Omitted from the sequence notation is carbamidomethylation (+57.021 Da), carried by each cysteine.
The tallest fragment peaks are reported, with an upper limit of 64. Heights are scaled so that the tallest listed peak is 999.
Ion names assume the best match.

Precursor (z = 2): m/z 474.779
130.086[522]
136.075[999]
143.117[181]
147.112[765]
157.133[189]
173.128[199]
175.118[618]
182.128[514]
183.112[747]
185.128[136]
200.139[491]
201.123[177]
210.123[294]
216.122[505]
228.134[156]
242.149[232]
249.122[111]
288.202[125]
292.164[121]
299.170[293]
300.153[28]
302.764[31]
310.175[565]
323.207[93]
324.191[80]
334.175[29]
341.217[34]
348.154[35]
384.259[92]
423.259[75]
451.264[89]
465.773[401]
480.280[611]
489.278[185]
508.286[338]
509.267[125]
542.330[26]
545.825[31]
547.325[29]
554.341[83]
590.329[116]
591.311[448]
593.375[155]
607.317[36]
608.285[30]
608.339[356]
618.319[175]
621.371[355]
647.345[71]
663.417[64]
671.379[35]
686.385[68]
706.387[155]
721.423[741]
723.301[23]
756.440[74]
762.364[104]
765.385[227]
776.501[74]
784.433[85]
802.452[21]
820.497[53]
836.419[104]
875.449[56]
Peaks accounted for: y1 +K (147.112), y2 +Y (310.175), y3 +L (423.259), y4 +G (480.280), y5 +Q (608.339), y6 +L (721.423), y7 +V (820.497), b2 +QV (228.134), b3 +L (341.217), y1-NH3 (130.086), y2-H2O (292.164), y5-NH3 (591.311), b2-H2O (210.123), b3-H2O (323.207), b3-NH3 (324.191), b4-H2O (451.264), b5-H2O (508.286), b5-NH3 (509.267), b6-H2O (621.371), b7-H2O (784.433), a2 (200.139), precursor-H2O^2 (465.773), internal-LQ (242.149), internal-LQG (299.170), internal-GLY (334.175), imm Y (136.075)
Call: QVLQGLYK
Match probability: 0.99
Elemental formula: C44H73N11O12; Calculated monoisotopic mass: 947.5440 Da; Share of listed intensity explained: 60%; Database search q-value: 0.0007; Neutral mass: 947.543 Da; Order not shown by the fragments: none

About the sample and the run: Cleavage enzyme: trypsin. Acquisition instrument: Q Exactive.